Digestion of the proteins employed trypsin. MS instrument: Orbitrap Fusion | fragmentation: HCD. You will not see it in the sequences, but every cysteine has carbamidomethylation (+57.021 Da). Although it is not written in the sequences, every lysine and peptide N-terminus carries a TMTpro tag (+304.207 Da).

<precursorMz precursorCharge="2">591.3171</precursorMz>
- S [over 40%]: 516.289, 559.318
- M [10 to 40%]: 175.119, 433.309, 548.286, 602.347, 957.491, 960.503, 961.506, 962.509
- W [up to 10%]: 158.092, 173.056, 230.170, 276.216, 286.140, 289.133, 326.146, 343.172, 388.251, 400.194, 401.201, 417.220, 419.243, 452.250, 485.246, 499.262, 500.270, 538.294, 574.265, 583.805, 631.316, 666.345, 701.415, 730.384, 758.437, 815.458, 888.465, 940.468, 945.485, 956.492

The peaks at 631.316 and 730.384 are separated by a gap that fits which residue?
Gap 99.068: valine (V), residue mass 99.068.

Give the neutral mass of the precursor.
Using (m/z − 1.00728) × 2, the mass is 1180.620 Da.

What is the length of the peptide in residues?
8 residues long.

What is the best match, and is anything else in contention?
{"M(ox)VDVGGQR": "firm, 99%"}

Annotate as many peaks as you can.
158.092 (y1-NH3), 175.119 (y1), 343.172 (y3-NH3), 400.194 (y4-NH3), 417.220 (y4), 452.250 (b1), 499.262 (y5-NH3), 516.289 (y5), 559.318 (precursor-CH4SO++), 602.347 (b3-CH4SO), 631.316 (y6), 666.345 (b3), 701.415 (b4-CH4SO), 730.384 (y7), 758.437 (b5-CH4SO), 815.458 (b6-CH4SO)

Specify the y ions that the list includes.
y1, y4, y5, y6 and y7.

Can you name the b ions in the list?
b1 and b3.

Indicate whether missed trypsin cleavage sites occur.
The peptide contains none.

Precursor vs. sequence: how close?
Calc. m/z 591.3170, error +0.1 ppm.